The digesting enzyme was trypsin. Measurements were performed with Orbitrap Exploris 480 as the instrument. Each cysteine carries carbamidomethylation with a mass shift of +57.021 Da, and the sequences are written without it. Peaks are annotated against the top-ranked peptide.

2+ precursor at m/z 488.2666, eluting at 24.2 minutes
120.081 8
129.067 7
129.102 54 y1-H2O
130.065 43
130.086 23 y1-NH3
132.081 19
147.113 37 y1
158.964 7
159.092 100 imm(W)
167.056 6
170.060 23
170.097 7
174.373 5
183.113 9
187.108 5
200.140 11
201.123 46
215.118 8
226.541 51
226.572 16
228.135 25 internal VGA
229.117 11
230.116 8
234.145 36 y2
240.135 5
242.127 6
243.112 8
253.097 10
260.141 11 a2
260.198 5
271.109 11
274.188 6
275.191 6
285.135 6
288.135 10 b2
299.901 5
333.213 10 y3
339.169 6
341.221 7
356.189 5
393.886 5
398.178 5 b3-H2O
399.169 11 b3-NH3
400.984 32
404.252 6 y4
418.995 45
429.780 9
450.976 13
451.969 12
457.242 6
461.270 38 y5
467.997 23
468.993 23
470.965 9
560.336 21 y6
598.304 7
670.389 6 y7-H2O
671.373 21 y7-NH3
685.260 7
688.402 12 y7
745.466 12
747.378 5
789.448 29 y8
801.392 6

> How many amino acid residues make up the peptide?
It contains 9 residues.

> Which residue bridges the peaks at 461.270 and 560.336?
Gap: 99.066 | Match: valine (V) | Residue mass: 99.068

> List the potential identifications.
WTQVGAVSK
How sure: firm
Alternatives: nothing close

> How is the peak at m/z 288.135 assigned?
Ion: b2. m/z: 288.135. Corresponds to the first 2 residues (WT), charge 1+.